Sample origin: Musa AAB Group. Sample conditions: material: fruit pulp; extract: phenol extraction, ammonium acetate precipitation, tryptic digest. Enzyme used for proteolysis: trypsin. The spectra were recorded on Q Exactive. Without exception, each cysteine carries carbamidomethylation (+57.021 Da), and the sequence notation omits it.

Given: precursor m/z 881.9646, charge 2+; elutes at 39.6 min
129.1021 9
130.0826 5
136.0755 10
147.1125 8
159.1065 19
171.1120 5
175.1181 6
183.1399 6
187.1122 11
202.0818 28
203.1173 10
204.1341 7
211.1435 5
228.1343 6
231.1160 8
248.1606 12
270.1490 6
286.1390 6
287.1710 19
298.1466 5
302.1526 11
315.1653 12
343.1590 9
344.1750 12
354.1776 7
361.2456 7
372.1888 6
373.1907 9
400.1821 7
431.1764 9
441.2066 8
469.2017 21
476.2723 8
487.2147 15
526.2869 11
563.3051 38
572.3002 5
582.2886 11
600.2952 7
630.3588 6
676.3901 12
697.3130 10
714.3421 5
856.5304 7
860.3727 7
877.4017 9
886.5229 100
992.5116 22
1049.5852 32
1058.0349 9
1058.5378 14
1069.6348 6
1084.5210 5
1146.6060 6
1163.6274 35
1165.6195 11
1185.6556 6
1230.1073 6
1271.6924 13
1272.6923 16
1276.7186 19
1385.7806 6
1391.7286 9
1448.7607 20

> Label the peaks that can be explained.
  147.11 y1
  248.16 y2
  361.25 y3
  476.27 y4
  563.31 y5
  676.39 y6
  886.52 y8
  1049.59 y9
  1163.63 y10
  1276.72 y11
  1391.73 y12
  1448.76 y13
  202.08 b3
  315.17 b4
  372.19 b5
  487.21 b6
  600.30 b7
  714.34 b8
  877.40 b9
  129.10 y1-H2O
  1146.61 y10-NH3
  354.18 b5-H2O
  469.20 b6-H2O
  582.29 b7-H2O
  697.31 b8-NH3
  860.37 b9-NH3
  287.17 a4
  572.30 a7
  171.11 internal GL
  211.14 internal PL
  228.13 internal LN
  286.14 internal LGD
  343.16 internal DLN
  400.18 internal GDLN
  526.29 internal PLISD
  136.08 imm(Y)

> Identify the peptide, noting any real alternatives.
{"SGGLGDLNYPLISDITK": 0.99}

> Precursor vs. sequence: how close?
Calculated m/z 881.9647 implies an error of -0.1 ppm.

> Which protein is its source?
2-Cys peroxiredoxin BAS1, chloroplastic (GSMUA_165490.1, A0A804JI18, Musa acuminata), residues 161 to 177 (other genes whose proteins hold it: 1).

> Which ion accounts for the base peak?
m/z 886.5229: y8, the last 8 residues (PLISDITK), charge 1+.

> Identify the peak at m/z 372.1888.
For m/z 372.1888, the assignment is b5: the first 5 residues (SGGLG), charge 1+.